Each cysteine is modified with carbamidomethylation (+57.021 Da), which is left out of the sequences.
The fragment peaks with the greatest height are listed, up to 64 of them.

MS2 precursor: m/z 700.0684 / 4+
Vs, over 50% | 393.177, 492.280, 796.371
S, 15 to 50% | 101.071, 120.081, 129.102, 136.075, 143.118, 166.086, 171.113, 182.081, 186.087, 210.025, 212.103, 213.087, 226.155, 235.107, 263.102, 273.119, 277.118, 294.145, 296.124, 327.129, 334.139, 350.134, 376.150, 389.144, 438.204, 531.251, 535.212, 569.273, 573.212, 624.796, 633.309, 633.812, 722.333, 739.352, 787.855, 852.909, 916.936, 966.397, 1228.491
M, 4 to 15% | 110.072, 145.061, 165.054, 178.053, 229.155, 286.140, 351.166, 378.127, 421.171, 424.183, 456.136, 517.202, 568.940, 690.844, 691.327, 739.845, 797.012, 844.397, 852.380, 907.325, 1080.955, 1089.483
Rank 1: KPSDEHKTDLNPDNLQGGDDLDPNY
Confidence: probable
Elemental formula: C117H177N33O47
Precursor error: -1.1 ppm
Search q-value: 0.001
From protein: Creatine kinase B-type (CKB, P12277)
Protein positions: 101-125
Order not shown by the fragments: K1-P2, S3-N11, P12-D13, G17-D22
Ions assigned: 182.081 (y1), 296.124 (y2), 393.177 (y3), 226.155 (b2), 633.309 (b11(2+)), 739.352 (b13(2+)), 796.371 (b14(2+)), 531.251 (b14(3+)), 852.909 (b15(2+)), 568.940 (b15(3+)), 916.936 (b16(2+)), 376.150 (y3-17), 624.796 (b11-17(2+)), 787.855 (b14-17(2+)), 844.397 (b15-17(2+)), 327.129 (int NPD), 101.071 (Q immonium), 110.072 (H immonium), 136.075 (Y immonium), 569.273 (b15(3+) iso1), 633.812 (b11(2+) iso1)

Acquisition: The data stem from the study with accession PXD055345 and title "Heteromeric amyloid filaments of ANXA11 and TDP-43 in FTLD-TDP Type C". Source organism: Homo sapiens. Proteins were digested with chymotrypsin. MS2 spectra: HCD, acquired on Q Exactive Plus.